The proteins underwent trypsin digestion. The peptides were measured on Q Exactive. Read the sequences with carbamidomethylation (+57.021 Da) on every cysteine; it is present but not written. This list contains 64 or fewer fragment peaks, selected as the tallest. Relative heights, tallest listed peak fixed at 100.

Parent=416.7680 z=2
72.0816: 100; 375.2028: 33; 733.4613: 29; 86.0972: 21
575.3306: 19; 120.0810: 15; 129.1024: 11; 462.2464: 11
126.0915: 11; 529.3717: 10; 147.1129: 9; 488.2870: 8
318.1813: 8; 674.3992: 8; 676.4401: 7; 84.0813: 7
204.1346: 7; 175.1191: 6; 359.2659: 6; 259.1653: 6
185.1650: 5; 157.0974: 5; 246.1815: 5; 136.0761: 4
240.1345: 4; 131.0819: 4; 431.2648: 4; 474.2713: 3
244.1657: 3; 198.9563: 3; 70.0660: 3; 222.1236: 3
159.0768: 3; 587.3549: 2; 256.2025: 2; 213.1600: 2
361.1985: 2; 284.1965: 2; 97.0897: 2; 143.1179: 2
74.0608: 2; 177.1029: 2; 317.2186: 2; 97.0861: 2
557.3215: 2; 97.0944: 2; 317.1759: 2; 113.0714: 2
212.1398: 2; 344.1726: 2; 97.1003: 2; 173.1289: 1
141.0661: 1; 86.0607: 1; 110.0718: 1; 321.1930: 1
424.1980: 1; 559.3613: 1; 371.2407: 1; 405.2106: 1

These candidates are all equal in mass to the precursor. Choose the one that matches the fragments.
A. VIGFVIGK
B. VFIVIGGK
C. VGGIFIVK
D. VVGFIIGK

Candidate C.

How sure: 0.98
Peak labels: 147.1129: y1 +K | 246.1815: y2 +V | 359.2659: y3 +I | 676.4401: y6 +GIF | 733.4613: y7 +G | 157.0974: b2 +VG | 474.2713: b5 +GIF | 587.3549: b6 +I | 129.1024: a2 | 559.3613: a6 | 185.1650: internal IV-CO | 213.1600: internal IV | 318.1813: internal GIF | 375.2028: internal GGIF | 431.2648: internal GIFI | 72.0816: V immonium | 84.0813: K-NH3 immonium | 86.0972: L/I immonium | 120.0810: F immonium